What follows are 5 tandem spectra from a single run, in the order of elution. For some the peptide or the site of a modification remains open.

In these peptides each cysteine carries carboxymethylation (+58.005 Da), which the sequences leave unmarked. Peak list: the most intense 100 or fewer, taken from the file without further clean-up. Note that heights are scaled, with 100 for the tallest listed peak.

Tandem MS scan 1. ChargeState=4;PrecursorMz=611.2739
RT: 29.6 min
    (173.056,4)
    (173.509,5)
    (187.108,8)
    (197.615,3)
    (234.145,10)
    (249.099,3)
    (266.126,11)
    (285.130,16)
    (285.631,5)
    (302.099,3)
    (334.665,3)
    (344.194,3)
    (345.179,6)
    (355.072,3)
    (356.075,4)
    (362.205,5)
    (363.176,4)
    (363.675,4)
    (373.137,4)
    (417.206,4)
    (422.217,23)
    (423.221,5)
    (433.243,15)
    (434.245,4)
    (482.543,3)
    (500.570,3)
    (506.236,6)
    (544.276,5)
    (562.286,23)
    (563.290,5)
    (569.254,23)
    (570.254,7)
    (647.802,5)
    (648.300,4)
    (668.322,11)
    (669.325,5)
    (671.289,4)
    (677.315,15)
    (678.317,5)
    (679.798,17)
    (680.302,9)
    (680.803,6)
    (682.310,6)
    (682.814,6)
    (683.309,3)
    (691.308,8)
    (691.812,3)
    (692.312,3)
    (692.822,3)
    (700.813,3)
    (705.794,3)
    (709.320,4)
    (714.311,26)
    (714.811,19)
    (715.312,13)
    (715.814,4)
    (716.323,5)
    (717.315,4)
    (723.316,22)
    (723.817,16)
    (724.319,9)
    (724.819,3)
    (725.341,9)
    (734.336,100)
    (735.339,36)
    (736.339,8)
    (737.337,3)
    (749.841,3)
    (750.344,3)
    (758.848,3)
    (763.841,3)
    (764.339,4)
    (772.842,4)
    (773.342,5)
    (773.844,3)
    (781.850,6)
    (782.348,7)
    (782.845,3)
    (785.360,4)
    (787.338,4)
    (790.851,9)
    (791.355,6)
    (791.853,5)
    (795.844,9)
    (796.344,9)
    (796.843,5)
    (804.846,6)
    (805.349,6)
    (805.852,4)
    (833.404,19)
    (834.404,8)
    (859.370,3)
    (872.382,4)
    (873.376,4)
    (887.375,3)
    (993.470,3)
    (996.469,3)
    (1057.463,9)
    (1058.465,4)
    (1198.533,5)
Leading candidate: HQGVM(ox)VGMGQKDCYVGDEAQSK at M+1
Certainty: 90%
Fragment annotation:
mz,ion
234.145,y2
362.205,y3
433.243,y4
562.286,y5
677.315,y6
734.336,y7
833.404,y8
417.206,y8^2+
996.469,y9
700.813,y12^2+
887.375,y16^2+
266.126,b2
422.217,b4
569.254,b5
285.130,b5^2+
668.322,b6
334.665,b6^2+
725.341,b7
363.176,b7^2+
482.543,b13^3+
804.846,b14^2+
344.194,y3-H2O
345.179,y3-NH3
544.276,y5-H2O
717.315,y7-NH3
249.099,b2-NH3
173.056,GD internal
302.099,GDE internal
373.137,GDEA internal
285.631,b5^2+ isotope
363.675,b7^2+ isotope
423.221,b4 isotope
434.245,y4 isotope
563.290,y5 isotope
570.254,b5 isotope
669.325,b6 isotope
678.317,y6 isotope
735.339,y7 isotope
736.339,y7 2nd isotope
737.337,y7 3rd isotope
805.349,b14^2+ isotope
805.852,b14^2+ 2nd isotope
834.404,y8 isotope

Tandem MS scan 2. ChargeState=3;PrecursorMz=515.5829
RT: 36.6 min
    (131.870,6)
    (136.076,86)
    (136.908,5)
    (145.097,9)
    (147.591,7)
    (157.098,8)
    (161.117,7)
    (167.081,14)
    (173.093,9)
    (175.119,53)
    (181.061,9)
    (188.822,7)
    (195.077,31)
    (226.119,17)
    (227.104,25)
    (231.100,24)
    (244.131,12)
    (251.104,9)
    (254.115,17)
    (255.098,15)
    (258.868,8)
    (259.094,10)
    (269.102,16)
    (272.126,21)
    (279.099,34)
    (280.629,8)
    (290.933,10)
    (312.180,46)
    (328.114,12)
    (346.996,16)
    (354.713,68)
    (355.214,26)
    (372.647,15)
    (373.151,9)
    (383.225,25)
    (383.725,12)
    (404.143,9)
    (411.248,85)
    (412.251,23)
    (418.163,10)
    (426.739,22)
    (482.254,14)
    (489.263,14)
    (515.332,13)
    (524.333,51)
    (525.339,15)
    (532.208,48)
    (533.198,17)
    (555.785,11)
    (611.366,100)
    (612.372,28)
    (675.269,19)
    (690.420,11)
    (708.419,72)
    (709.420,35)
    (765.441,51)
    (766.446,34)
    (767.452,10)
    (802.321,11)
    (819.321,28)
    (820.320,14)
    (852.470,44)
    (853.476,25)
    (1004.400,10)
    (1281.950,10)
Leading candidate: unassigned

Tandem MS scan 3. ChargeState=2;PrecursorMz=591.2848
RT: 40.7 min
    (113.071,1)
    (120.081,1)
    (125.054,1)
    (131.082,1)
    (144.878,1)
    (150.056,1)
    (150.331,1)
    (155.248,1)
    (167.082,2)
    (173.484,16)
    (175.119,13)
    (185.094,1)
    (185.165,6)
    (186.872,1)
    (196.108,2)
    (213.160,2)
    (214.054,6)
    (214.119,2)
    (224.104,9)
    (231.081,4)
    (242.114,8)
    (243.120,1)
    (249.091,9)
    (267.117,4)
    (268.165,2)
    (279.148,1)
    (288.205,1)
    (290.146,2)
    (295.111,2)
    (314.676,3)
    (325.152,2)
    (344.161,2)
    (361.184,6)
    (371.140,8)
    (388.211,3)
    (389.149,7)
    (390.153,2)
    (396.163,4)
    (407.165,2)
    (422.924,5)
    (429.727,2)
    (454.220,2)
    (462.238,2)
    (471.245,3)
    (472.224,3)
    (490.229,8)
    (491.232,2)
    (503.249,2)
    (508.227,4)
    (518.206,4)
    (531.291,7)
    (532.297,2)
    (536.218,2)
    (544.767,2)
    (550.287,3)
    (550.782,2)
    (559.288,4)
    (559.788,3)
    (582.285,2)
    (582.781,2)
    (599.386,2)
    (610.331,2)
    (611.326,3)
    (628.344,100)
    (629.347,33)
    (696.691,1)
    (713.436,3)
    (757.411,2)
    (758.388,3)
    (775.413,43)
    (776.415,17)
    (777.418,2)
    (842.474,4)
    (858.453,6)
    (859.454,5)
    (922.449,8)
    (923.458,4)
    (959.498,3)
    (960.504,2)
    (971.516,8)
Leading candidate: GTTM(ox)FPGIADR
Certainty: 99%
Fragment annotation:
mz,ion
175.119,y1
290.146,y2
361.184,y3
531.291,y5
628.344,y6
314.676,y6^2+
775.413,y7
388.211,y7^2+
922.449,y8
407.165,b4
344.161,y3-NH3
610.331,y6-H2O
758.388,y7-NH3
858.453,y8-CH4SO
959.498,y9-CH4SO
503.249,y9-H2O^2+
242.114,b3-H2O
389.149,b4-H2O
490.229,b5-CH4SO
536.218,b5-H2O
131.082,a2
559.288,parent-CH4SO^2+
582.285,parent-H2O^2+
231.081,TM(ox)-H2O internal
249.091,TM(ox) internal
267.117,M(ox)F-CO internal
268.165,PGI internal
295.111,M(ox)F internal
396.163,TM(ox)F internal
120.081,imm. F
243.120,b3-H2O isotope
390.153,b4-H2O isotope
491.232,b5-CH4SO isotope
532.297,y5 isotope
559.788,parent-CH4SO^2+ isotope
629.347,y6 isotope
776.415,y7 isotope
777.418,y7 2nd isotope
859.454,y8-CH4SO isotope
923.458,y8 isotope
960.504,y9-CH4SO isotope

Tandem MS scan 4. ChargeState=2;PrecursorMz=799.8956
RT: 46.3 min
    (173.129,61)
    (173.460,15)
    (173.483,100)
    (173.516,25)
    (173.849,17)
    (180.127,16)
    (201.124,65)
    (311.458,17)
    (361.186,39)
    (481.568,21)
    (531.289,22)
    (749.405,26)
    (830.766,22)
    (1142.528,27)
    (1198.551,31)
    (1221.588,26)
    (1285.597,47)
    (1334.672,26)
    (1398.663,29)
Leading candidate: TVLSGGSTM(ox)FAGIADR
Certainty: 90%
Fragment annotation:
mz,ion
361.186,y3
531.289,y5
749.405,y7
1198.551,y12
1285.597,y13
1398.663,y14
201.124,b2
1221.588,y13-CH4SO
1334.672,y14-CH4SO
173.129,a2

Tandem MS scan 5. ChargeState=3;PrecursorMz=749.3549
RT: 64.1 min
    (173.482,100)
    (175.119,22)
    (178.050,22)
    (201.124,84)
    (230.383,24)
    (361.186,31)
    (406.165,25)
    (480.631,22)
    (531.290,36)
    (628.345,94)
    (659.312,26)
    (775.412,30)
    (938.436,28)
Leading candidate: DLYSN(deam)IMLSGGSTMFPGIADR
Certainty: 90%
Fragment annotation:
mz,ion
175.119,y1
361.186,y3
531.290,y5
628.345,y6
775.412,y7
201.124,a2

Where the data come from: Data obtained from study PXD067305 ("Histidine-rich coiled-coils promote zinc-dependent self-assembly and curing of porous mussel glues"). organism=Mytilus edulis. Gel bands reduced with DTT, alkylated with iodoacetic acid, trypsin digested; nano-LC on Acclaim PepMap C18, 3 h 2-35% acetonitrile gradient; Orbitrap Fusion, MS1 120,000 resolution, HCD MS2 at top speed. enzyme=trypsin. Instrument for these spectra: Orbitrap Fusion.